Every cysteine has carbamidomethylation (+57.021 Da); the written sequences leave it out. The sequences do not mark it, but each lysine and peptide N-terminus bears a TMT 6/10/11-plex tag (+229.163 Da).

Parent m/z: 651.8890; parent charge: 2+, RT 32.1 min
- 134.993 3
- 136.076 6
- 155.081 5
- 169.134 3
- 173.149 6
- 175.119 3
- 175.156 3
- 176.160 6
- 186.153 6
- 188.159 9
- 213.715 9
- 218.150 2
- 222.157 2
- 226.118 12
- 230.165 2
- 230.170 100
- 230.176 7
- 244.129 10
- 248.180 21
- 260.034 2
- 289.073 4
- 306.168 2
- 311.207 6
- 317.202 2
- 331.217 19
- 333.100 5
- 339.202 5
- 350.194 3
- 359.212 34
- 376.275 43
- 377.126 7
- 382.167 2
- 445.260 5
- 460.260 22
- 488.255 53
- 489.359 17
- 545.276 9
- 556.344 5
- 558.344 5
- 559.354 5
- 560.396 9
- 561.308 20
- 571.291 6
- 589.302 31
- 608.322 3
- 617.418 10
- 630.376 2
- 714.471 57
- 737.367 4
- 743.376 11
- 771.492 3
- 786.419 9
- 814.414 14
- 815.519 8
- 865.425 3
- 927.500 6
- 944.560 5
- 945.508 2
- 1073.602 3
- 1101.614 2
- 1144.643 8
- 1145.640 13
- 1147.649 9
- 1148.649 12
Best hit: EETPGALK
How sure: 99%
PTMs: only the fixed ones | Chemical formula: C52[13C]8H101N11[15N]2O18 | Theoretical neutral mass: 1301.7597 Da | Share of listed intensity explained: 69% | Source protein: Rab3 GTPase-activating protein non-catalytic subunit (Rab3gap2, Q8BMG7) | Position in protein: 27-34 | Taxon: Mus musculus | Residues whose order the peaks leave open: none
Assigned peaks: 230.170 is cleaved tag; 714.471 is y5; 488.255 is b2; 376.275 is y1; 359.212 is b1; 589.302 is b3; 460.260 is a2; 561.308 is a3; 331.217 is a1; 489.359 is y2; 814.414 is b6; 226.118 is internal PGA; 743.376 is b5; 617.418 is y4; 786.419 is a6; 560.396 is y3; 815.519 is y6; 571.291 is b3-H2O; 927.500 is b7; 339.202 is internal PGAL; 155.081 is internal PG; 944.560 is y7

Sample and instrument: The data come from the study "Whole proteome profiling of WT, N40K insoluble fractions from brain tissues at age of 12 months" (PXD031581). The sample under study is from Mus musculus. Sample conditions: run type: fraction series; material: hippocampus; time: 12 months of age; extract: RIPA-insoluble fraction (8 M urea, 2% SDS); tmt mix: wild type and N40K transgenic; fraction: 29. The proteins were cleaved with trypsin. Spectra were recorded on Q Exactive HF using HCD fragmentation.